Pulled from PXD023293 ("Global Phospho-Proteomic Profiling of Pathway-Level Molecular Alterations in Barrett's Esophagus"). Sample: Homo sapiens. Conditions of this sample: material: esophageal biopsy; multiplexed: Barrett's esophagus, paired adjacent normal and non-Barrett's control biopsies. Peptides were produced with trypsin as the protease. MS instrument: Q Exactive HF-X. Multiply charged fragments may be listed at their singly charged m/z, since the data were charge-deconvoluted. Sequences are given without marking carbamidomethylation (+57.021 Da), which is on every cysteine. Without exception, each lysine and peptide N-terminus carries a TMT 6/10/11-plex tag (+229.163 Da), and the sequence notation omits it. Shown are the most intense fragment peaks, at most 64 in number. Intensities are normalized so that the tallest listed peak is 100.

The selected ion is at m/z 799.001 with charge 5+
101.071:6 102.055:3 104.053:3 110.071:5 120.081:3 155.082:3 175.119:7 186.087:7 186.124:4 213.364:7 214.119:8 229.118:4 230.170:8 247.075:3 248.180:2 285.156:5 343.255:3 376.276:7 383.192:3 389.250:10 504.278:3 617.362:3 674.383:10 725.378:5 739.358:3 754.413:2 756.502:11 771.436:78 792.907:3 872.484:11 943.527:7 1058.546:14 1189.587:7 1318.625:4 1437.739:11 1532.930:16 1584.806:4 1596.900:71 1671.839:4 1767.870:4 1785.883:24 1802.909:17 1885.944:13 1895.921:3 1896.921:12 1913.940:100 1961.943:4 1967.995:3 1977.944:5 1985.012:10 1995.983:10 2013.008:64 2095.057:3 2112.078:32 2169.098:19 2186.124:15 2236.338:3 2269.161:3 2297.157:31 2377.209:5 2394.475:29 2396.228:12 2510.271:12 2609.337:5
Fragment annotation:
mz,ion
175.12,y1 +R
389.25,y3 +LT
504.28,y4 +D
617.36,y5 +I
674.38,y6 +G
771.44,y7 +P
872.48,y8 +T
943.53,y9 +A
1058.55,y10 +D
1189.59,y11 +M
1318.63,y12 +E
739.36,b4
1977.94,b12
186.12,y3-H2O(2+)
754.41,y7-NH3
1437.74,b8-CH4SO
1584.81,b9-CH4SO
1671.84,b10-CH4SO
1785.88,b11-CH4SO
1913.94,b12-CH4SO
2013.01,b13-CH4SO
2112.08,b14-CH4SO
2169.10,b15-CH4SO
2297.16,b16-CH4SO
2396.23,b17-CH4SO
2510.27,b18-CH4SO
2609.34,b19-CH4SO
1995.98,precursor(2+)
285.16,int(VGQ)
383.19,int(PGID)
101.07,imm(Q)
102.06,imm(E)
104.05,imm(M)
110.07,imm(H)
120.08,imm(F)
230.17,whole tag
Putative peptide: NHEEEM[+15.9949]KEFSNQVVGQVNVEMDATPGIDLTR
ID confidence: probable
Modified residues: oxidation on M6
Elemental formula: C163[13C]8H274N44[15N]2O59S2
Theoretical neutral mass: 3989.9505 Da
Bond coverage: 13 of 30
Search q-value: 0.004
From protein: Keratin, type I cytoskeletal 13 (KRT13, P13646)
Precursor neutral mass: 3989.969 Da
Residues whose order the peaks leave open: N1-E4, E5-Q12, V13-V19, L29-T30